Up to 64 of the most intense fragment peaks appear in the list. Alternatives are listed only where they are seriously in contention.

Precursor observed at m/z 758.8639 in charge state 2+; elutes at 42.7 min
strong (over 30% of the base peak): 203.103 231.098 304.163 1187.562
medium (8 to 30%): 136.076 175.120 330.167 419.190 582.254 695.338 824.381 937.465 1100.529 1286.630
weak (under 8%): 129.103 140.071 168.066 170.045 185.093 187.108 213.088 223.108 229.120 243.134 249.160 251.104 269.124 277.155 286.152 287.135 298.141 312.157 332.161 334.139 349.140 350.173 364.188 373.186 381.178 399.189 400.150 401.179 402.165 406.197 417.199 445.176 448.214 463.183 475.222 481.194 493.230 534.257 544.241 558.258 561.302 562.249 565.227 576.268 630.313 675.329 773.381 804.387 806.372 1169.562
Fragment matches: 175.120 [y1+ +R]; 304.163 [y2+ +E]; 419.190 [y3+ +N[+0.9840]]; 582.254 [y4+ +Y]; 695.338 [y5+ +I]; 824.381 [y6+ +E]; 937.465 [y7+ +L]; 1100.529 [y8+ +Y]; 1187.562 [y9+ +S]; 1286.630 [y10+ +V]; 231.098 [b2+ +TE]; 330.167 [b3+ +V]; 417.199 [b4+ +S]; 286.152 [y2-H2O+]; 287.135 [y2-NH3+]; 401.179 [y3-H2O+]; 402.165 [y3-NH3+]; 565.227 [y4-NH3+]; 806.372 [y6-H2O+]; 1169.562 [y9-H2O+]; 213.088 [b2-H2O+]; 312.157 [b3-H2O+]; 399.189 [b4-H2O+]; 562.249 [b5-H2O+]; 804.387 [b7-H2O+]; 203.103 [a2+]; 187.108 [internal-VS]; 223.108 [internal-SY-CO]; 229.120 [internal-EV]; 243.134 [internal-LE]; 249.160 [internal-YL-CO]; 251.104 [internal-SY]; 277.155 [internal-YL]; 332.161 [internal-VSY-H2O]; 350.173 [internal-VSY]; 364.188 [internal-SYL]; 406.197 [internal-YLE]; 493.230 [internal-SYLE]; 136.076 [imm. Y]
Peptide: TEVSYLEIYN[+0.9840]ER
Match probability: 99%
Modified residues: deamidation on N10 | Molecular formula: C67H101N15O25 | Precursor error: +2.6 ppm | Bonds covered: 10 of 11 | Organism: Homo sapiens | Precursor neutral mass: 1515.713 Da

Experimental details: Sample: Homo sapiens. Digestion protease: trypsin. Tandem mass spectra were obtained by HCD.